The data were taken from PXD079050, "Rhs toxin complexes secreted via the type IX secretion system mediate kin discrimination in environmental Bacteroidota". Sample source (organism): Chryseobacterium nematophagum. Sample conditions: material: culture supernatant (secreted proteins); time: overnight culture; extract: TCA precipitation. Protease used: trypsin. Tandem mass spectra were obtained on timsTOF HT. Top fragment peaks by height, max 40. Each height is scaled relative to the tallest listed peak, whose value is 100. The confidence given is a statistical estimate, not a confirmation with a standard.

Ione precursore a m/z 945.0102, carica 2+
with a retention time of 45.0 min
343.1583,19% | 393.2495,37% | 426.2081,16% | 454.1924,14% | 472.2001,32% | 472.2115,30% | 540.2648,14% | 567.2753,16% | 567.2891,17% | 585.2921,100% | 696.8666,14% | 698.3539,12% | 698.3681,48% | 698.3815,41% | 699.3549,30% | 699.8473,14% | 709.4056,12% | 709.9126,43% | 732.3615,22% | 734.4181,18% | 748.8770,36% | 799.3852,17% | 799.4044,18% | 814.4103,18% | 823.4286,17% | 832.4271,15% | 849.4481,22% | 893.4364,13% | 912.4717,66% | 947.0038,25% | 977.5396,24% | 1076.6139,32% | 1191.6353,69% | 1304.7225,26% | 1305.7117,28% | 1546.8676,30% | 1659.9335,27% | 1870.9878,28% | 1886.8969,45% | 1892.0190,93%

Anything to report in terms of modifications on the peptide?
No modifications to list.

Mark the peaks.
y3 +FVK	393.2495
y6 +NQV	734.4181
y7 +D	849.4481
y8 +K	977.5396
y9 +V	1076.6139
y10 +D	1191.6353
y11 +I	1304.7225
y12²⁺ +L	709.4056
y13 +E	1546.8676
y14 +I	1659.9335
b4	343.1583
b5 +E	472.2001
b6 +L	585.2921
b7 +I	698.3681
b9 +DV	912.4717
b13²⁺	699.3549
b14²⁺ +V	748.8770
y7-NH3	832.4271
b5-H2O	454.1924
b6-H2O	567.2753

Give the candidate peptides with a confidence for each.
* GGDIELIDVKDNQVFVK	0.99